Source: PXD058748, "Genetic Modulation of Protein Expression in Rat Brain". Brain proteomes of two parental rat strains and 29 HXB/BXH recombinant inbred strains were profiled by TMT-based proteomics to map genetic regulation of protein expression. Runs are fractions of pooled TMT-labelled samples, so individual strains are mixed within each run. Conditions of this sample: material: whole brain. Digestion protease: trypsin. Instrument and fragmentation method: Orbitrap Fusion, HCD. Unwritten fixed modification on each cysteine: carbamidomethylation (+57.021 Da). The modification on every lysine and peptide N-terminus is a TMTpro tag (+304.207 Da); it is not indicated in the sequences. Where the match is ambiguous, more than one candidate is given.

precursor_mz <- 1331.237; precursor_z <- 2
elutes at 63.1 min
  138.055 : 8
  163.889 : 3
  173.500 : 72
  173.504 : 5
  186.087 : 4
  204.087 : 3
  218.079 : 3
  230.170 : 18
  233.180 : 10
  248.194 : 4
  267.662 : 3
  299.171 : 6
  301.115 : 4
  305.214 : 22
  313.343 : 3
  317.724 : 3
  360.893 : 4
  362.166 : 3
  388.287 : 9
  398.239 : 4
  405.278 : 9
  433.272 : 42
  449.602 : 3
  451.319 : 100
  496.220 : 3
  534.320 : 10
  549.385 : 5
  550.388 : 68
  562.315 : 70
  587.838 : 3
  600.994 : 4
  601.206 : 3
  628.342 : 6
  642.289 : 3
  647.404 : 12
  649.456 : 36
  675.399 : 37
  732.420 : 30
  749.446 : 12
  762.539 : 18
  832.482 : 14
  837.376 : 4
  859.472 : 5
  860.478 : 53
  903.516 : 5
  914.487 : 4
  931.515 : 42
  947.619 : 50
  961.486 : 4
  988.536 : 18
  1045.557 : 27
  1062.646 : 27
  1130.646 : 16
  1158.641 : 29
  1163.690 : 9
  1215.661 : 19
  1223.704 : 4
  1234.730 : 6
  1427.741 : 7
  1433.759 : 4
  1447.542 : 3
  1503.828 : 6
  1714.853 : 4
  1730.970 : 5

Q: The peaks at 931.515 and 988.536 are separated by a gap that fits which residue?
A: Gap: 57.021 | Match: glycine (G) | Residue mass: 57.021

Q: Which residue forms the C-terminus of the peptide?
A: Lysine, symbol K.

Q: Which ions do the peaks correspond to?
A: [(451.319, "y1"), (550.388, "y2"), (649.456, "y3"), (762.539, "y4"), (947.619, "y6"), (1062.646, "y7"), (1163.690, "y8"), (1234.730, "y9"), (1503.828, "y12"), (1730.970, "y15"), (433.272, "b1"), (562.315, "b2"), (675.399, "b3"), (732.420, "b4"), (860.478, "b5"), (931.515, "b6"), (988.536, "b7"), (1045.557, "b8"), (1158.641, "b9"), (1215.661, "b10"), (1427.741, "b12"), (1714.853, "b15"), (914.487, "b6-NH3"), (405.278, "a1"), (534.320, "a2"), (647.404, "a3"), (832.482, "a5"), (903.516, "a6"), (1130.646, "a9"), (186.087, "int GQ"), (299.171, "int LGQ"), (301.115, "int DGQ"), (398.239, "int GQLV"), (305.214, "intact tag")]

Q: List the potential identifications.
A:
  QELGQAGGLGPDATDGQLVVK - 99%

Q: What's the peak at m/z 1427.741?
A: m/z 1427.741, ion b12, the first 12 residues (QELGQAGGLGPD), charge 1+.